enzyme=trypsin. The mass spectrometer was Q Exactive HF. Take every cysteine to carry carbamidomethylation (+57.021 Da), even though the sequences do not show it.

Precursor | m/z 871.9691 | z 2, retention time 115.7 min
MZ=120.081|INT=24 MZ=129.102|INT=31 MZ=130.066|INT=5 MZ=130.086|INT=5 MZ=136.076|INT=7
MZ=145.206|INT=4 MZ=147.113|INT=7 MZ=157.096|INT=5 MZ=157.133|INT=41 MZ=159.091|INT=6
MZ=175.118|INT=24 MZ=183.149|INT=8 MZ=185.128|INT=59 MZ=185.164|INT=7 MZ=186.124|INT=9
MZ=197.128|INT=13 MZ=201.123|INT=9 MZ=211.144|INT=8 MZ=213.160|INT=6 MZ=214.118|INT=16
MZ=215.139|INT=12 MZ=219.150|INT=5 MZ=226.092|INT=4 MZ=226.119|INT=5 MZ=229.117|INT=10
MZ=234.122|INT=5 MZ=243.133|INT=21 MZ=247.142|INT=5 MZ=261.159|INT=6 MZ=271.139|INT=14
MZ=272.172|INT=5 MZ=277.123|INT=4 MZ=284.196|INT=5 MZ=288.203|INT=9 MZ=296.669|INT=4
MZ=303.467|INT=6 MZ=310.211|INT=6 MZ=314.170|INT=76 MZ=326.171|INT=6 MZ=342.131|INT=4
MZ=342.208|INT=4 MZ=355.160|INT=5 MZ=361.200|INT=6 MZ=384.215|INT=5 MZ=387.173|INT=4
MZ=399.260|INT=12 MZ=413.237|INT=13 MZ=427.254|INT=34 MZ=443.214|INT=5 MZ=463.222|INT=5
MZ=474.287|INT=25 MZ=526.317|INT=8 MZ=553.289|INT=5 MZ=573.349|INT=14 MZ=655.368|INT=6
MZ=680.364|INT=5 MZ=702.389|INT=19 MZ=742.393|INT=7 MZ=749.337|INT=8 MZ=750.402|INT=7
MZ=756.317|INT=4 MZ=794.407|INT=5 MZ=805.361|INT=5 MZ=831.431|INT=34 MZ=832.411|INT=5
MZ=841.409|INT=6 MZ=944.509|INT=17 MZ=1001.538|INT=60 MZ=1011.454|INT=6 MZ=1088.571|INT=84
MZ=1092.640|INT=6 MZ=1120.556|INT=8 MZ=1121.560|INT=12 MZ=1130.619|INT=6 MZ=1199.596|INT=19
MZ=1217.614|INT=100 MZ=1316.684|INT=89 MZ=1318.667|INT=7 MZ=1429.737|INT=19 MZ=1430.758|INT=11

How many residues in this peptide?
Length: 15 residues.

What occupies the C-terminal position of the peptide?
Arginine (R).

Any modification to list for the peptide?
No, nothing to report.

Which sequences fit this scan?
ALEIVESGIEEVWIR [almost certain, 99%]

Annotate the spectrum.
157.13: a2 | 159.09: immonium W | 175.12: y1 | 185.13: b2 | 185.16: internal IV-CO | 201.12: internal VE-CO | 213.16: internal IV | 215.14: internal LE-CO | 229.12: internal VE | 243.13: internal LE | 288.20: y2 | 314.17: b3 | 399.26: a4 | 427.25: b4 | 474.29: y3 | 526.32: b5 | 573.35: y4 | 655.37: b6 | 702.39: y5 | 742.39: b7 | 831.43: y6 | 944.51: y7 | 1001.54: y8 | 1088.57: y9 | 1199.60: y10-H2O | 1217.61: y10 | 1316.68: y11